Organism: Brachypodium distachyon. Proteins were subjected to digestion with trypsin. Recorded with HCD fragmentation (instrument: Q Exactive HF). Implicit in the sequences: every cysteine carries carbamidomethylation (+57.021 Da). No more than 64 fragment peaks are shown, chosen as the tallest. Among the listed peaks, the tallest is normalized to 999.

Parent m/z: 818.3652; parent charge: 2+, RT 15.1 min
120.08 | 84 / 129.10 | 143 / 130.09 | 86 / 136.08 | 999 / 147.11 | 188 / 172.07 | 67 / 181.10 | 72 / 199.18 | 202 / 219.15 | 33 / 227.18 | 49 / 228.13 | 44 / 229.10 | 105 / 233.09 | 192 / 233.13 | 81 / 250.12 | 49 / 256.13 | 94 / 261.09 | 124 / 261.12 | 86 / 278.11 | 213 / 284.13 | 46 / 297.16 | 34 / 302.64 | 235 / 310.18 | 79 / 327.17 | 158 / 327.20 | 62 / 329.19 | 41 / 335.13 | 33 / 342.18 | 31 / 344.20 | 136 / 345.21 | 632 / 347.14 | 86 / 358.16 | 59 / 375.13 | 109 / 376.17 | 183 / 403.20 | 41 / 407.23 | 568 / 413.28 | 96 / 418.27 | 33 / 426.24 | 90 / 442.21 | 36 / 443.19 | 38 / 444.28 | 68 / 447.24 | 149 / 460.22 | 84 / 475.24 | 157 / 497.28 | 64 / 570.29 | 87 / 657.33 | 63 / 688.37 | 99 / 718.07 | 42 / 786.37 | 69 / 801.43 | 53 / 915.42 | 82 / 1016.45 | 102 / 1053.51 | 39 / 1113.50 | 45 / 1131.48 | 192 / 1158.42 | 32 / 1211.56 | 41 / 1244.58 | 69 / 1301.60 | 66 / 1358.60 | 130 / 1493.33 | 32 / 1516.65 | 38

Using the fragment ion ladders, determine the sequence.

The 2+ precursor at m/z 818.3652 corresponds to a neutral mass of 1634.716 Da.

y series, reading in from the C-terminus, initial value water plus a proton (19.018):
y1 147.11: +128.09 = K
y2 310.18: +163.07 = Y
y3 407.23: +97.05 = P
y4 570.29: +163.06 = Y
y5 657.33: +87.04 = S
y6 786.37: +129.04 = E
y7 915.42: +129.05 = E
y8 1016.45: +101.03 = T
y9 1131.48: +115.03 = D
y10 1244.58: +113.10 = L/I
y11 1301.60: +57.02 = G
Delta mass, final y ion to intact peptide (MH+): 334.12 = an open gap

We read the b series from the N-terminus, starting from a proton (1.007):
b2 278.11: +277.10 = a gap consistent with N + Y
b3 335.13: +57.02 = G

The steps fix [gap 277.10]GGLDTEESYPYK, where a mass stands for residues that they leave open. Each L may be isoleucine.

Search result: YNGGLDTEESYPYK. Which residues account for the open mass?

- YN: calculated 277.106, observed 277.10
Total: 1634.710 Da calculated, 1634.716 Da from the precursor.

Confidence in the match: 99%
Matched peaks:
136.08  immonium Y
407.23  y3
278.11  b2
1131.48  y9
147.11  y1
129.10  y1-H2O
1358.60  y12
261.09  b2-NH3
375.13  b4-NH3
229.10  int NGG
1016.45  y8
570.29  y4
130.09  y1-NH3
261.12  int YP
915.42  y7
233.13  int YP-CO
310.18  y2
786.37  y6
1244.58  y10
172.07  int NG
1301.60  y11
657.33  y5
250.12  a2
228.13  int GGL
335.13  b3
342.18  int NGGL